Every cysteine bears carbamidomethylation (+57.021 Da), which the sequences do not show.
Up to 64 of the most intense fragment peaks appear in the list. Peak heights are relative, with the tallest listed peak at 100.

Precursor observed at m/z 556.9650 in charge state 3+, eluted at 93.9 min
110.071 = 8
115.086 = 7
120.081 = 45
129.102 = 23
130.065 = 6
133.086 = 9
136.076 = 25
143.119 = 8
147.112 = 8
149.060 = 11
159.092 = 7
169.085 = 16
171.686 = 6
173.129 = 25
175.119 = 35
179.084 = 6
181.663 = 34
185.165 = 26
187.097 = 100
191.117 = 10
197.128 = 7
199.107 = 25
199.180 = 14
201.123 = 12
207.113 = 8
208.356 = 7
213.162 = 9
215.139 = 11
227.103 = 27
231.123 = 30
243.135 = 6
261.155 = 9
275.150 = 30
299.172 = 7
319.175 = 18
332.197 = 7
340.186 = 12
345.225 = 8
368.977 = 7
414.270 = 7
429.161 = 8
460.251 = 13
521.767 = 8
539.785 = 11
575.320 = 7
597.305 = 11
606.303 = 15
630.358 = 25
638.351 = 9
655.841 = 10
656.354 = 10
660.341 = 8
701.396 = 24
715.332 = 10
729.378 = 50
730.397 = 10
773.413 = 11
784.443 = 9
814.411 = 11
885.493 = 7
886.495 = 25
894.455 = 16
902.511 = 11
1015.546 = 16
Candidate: SIKFPTFM[Oxidation]AGIDAVR
Conf.: 99%
Mods: oxidation on M8; Chemical formula: C76H121N19O21S; Theoretical neutral mass: 1667.8705 Da; Share of listed intensity explained: 19%; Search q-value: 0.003; Source protein: Putative pterin-4-alpha-carbinolamine dehydratase (Rv1159A, P9WI93); Residues: 29-43; Taxon: Mycobacterium tuberculosis; Observed mass: 1667.873 Da
Matched peaks: 175.119 = y1 +R, 345.225 = y3 +AV, 460.251 = y4 +D, 630.358 = y6 +GI, 701.396 = y7 +A, 597.305 = y11++, 201.123 = b2 +SI, 173.129 = a2, 120.081 = imm(F)

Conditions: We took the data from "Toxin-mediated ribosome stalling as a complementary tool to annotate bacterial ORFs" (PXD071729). The sample derives from Mycobacterium tuberculosis H37Rv. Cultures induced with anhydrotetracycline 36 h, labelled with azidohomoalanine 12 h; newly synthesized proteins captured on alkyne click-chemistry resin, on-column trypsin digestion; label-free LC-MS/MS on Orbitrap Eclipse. The peptides come from proteins digested with trypsin. Acquisition instrument: Orbitrap Eclipse.